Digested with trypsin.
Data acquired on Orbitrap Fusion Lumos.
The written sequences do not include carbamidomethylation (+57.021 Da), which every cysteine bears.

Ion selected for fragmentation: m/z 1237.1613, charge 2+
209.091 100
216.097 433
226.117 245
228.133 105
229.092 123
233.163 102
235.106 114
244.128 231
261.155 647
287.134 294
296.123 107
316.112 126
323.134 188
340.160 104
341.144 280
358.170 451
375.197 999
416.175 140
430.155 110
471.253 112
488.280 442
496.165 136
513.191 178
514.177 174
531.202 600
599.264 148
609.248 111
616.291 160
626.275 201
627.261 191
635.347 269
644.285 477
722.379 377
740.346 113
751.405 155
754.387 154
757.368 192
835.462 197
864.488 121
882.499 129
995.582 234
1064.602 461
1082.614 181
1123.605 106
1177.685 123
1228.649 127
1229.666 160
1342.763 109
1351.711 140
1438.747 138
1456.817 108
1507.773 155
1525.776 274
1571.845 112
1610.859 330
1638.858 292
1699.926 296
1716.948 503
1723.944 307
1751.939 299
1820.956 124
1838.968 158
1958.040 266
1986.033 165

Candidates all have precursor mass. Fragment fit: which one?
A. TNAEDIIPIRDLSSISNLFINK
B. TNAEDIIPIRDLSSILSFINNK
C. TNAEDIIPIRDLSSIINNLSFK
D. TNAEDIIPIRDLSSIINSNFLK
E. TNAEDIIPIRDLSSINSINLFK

B, TNAEDIIPIRDLSSILSFINNK. Matched b and y ion counts: 14 for A, 21 for B, 15 for C, 15 for D and 13 for E.

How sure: confident
Interpreted peaks: 261.16 is y(2), 375.20 is y(3), 488.28 is y(4), 635.35 is y(5), 722.38 is y(6), 835.46 is y(7), 1716.95 is y(15), 216.10 is b(2), 287.13 is b(3), 416.18 is b(4), 531.20 is b(5), 644.29 is b(6), 757.37 is b(7), 1123.61 is b(10), 1351.71 is b(12), 1438.75 is b(13), 1525.78 is b(14), 1638.86 is b(15), 1751.94 is b(16), 1838.97 is b(17), 1986.03 is b(18), 244.13 is y(2)-NH3, 358.17 is y(3)-NH3, 471.25 is y(4)-NH3, 1699.93 is y(15)-NH3, 513.19 is b(5)-H2O, 514.18 is b(5)-NH3, 626.28 is b(6)-H2O, 627.26 is b(6)-NH3, 740.35 is b(7)-NH3, 1507.77 is b(14)-H2O, 754.39 is b(14)-H2O 2+, 1820.96 is b(17)-H2O, 616.29 is a(6), 1610.86 is a(15), 1723.94 is a(16), 1958.04 is a(18), 1228.65 is prec-NH3 2+, 228.13 is int(IN), 229.09 is int(NN), 235.11 is int(SF), 316.11 is int(AED), 430.16 is int(NAED)